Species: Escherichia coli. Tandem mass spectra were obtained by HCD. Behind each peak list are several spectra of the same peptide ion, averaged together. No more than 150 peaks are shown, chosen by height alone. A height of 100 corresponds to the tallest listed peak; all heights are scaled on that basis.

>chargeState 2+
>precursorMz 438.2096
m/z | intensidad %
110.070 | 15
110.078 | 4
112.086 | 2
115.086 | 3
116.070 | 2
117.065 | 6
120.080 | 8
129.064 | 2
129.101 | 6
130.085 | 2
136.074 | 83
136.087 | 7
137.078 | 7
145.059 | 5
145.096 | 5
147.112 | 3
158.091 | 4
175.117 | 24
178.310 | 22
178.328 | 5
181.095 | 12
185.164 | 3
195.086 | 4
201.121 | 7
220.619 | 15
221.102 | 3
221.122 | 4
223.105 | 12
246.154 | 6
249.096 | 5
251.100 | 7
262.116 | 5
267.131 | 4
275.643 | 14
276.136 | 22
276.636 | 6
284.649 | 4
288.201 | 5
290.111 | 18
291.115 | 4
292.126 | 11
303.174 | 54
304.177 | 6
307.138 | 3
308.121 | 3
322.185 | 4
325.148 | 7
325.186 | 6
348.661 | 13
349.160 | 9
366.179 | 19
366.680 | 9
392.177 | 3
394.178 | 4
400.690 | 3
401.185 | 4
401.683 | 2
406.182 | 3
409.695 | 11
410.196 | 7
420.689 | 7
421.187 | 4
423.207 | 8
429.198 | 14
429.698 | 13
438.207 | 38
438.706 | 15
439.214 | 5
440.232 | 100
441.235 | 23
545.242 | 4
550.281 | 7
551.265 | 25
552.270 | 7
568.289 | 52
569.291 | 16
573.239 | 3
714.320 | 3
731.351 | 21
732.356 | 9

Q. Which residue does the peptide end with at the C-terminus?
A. The residue is arginine (R).

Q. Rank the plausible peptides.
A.
#1 GSYQHGAR | confident

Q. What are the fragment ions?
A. imm(H) 110.070; imm(R-NH3) 112.086; a2+ 117.065; int. GA 129.064; imm(Y) 136.074; imm(Y) 13C 137.078; b2+ 145.059; y1-NH3+ 158.091; y1+ 175.117; int. HG 195.086; y4++ 220.619; y4++ 13C 221.122; int. SY-CO 223.105; y2+ 246.154; int. SY 251.100; y5-NH3++ 276.136; y5-NH3++ 13C 276.636; y5++ 284.649; b3-H2O+ 290.111; b3-H2O+ 13C 291.115; int. YQ 292.126; y3+ 303.174; y3+ 13C 304.177; b3+ 308.121; y6++ 366.179; y6++ 13C 366.680; int. QHGA 394.178; y7-H2O++ 400.690; y7-NH3++ 401.185; y7-NH3++ 13C 401.683; y7++ 409.695; y7++ 13C 410.196; y4-NH3+ 423.207; parent-H2O++ 429.198; parent-H2O++ 13C 429.698; parent++ 438.207; parent++ 13C 438.706; parent++ 13C2 439.214; y4+ 440.232; y4+ 13C 441.235; a5+ 545.242; y5-NH3+ 551.265; y5-NH3+ 13C 552.270; y5+ 568.289; y5+ 13C 569.291; b5+ 573.239; y6-NH3+ 714.320; y6+ 731.351; y6+ 13C 732.356